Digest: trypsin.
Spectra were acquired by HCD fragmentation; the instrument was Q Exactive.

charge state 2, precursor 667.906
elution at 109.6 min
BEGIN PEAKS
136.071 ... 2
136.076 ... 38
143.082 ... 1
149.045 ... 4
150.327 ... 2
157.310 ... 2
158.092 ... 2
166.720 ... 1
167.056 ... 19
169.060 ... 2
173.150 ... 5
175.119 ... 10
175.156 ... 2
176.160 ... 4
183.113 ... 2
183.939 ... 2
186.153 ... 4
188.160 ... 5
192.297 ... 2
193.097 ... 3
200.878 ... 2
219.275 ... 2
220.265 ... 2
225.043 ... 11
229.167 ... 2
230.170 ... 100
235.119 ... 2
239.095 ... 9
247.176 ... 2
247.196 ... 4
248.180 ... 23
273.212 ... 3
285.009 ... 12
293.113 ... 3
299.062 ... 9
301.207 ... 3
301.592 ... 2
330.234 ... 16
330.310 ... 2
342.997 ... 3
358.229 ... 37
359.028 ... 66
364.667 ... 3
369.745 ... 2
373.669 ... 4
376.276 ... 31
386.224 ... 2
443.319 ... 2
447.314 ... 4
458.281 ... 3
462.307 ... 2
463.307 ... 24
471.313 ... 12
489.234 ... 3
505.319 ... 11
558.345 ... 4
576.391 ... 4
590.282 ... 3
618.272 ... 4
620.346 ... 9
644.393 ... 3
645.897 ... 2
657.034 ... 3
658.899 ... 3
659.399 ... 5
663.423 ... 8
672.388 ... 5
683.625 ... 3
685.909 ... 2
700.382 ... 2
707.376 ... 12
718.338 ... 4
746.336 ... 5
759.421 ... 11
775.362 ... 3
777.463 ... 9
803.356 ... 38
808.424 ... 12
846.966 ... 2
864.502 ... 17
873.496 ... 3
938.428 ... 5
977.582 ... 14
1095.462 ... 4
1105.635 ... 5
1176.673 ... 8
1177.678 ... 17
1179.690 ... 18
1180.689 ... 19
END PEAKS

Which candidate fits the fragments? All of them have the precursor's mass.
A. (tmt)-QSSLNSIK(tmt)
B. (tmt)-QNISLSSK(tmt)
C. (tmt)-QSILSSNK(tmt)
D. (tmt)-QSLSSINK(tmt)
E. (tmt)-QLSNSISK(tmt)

(tmt)-QLSNSISK(tmt), option E. Matched b and y ions: 5 for A, 6 for B, 5 for C, 5 for D and 12 for E.

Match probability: 99%
Annotation: 230.170 = whole tag, 330.234 = a1, 358.229 = b1, 376.276 = y1, 443.319 = a2, 463.307 = y2, 471.313 = b2, 558.345 = b3, 576.391 = y3, 644.393 = a4, 658.899 = precursor-18^2, 659.399 = precursor-17^2, 663.423 = y4, 672.388 = b4, 759.421 = b5, 777.463 = y5, 864.502 = y6, 977.582 = y7